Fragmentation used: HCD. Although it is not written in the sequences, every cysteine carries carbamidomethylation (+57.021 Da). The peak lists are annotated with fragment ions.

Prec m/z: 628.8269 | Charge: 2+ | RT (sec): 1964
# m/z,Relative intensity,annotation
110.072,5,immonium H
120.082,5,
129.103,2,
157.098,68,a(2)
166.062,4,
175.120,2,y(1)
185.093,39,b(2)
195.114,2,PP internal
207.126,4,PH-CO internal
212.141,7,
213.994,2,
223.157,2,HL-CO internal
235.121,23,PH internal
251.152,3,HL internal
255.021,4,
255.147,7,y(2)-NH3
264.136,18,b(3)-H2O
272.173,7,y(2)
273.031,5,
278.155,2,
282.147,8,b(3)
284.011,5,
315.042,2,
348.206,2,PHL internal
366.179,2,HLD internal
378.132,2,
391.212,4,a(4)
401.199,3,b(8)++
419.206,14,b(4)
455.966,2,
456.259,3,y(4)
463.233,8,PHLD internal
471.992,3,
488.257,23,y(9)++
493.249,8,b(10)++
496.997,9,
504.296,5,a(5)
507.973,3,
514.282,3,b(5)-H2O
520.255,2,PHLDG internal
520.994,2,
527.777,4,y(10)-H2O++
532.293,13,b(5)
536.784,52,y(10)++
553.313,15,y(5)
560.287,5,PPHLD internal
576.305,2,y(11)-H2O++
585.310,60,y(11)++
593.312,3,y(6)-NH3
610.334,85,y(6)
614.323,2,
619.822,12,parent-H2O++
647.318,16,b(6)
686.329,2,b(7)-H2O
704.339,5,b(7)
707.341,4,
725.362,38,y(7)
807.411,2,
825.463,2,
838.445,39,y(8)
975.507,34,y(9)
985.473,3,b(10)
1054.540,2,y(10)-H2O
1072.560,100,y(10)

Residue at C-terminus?
Residue: arginine (R).

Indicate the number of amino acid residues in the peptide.
Number of residues: 12.

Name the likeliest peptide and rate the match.
  SPPHLDGPPSPR (0.99)

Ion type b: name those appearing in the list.
b2, b3, b4, b5, b6, b7, b8 and b10.

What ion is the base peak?
m/z 1072.560 corresponds to y(10), i.e. the last 10 residues (PHLDGPPSPR), charge 1+.

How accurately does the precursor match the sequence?
The computed m/z is 628.8227; the error is therefore +6.6 ppm.

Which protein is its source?
Protein PML (PML, P29590), residues 518 to 529.